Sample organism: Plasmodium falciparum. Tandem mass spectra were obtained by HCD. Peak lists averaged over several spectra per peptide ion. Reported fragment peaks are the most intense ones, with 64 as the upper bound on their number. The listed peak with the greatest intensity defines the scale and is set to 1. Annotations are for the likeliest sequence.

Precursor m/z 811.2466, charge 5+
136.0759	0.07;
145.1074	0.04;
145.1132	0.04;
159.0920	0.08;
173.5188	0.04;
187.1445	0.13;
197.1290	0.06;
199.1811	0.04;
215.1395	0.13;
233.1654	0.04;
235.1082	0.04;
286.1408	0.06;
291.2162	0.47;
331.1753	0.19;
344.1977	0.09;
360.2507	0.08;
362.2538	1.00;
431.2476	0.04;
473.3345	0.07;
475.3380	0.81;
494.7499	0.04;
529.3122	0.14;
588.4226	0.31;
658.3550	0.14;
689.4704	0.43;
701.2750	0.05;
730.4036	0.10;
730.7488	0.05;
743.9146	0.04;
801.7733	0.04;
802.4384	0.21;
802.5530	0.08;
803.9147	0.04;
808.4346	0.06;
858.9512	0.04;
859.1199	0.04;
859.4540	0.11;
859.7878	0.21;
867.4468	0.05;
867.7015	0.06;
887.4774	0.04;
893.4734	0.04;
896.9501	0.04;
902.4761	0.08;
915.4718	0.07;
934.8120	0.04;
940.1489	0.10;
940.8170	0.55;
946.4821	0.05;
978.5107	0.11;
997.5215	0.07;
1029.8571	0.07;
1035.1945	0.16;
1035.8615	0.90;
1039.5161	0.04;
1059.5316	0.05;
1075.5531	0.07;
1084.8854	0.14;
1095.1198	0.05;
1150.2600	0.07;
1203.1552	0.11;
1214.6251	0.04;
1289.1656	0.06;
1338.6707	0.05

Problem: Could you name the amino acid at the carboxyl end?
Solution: K (lysine).

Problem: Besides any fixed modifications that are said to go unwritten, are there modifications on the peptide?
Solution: Yes, an iTRAQ 4-plex tag on the N-terminus, an iTRAQ 4-plex tag on K11, an iTRAQ 4-plex tag on K16 and an iTRAQ 4-plex tag on K33.

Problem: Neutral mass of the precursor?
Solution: 4051.197 Da, from (m/z − 1.00728) × 5.

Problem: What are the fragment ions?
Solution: y1 (291.2162), y2 (362.2538), y3 (475.3380), y4 (588.4226), y5 (689.4704), y6 (802.5530), b2 (331.1753), b4 (529.3122), b5 (658.3550), b7 (915.4718), b10 (1214.6251), b11^2 (743.9146), b12^2 (808.4346), b13^2 (858.9512), b14^2 (902.4761), b16^2 (1095.1198), b14-H2O^2 (893.4734), a7 (887.4774), int(LT-CO) (187.1445), int(LT-H2O) (197.1290), int(LT) (215.1395), int(DLG) (286.1408), imm. W (159.0920), cleaved tag (145.1074)

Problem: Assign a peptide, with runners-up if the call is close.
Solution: (itraq4)-ADVVEAWIADK(itraq4)ETSLK(itraq4)TNGNGADLGDFLTLLAK(itraq4)
Probability: 99%

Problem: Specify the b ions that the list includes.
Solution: b2, b4, b5, b7, b10, b11, b12, b13, b14 and b16.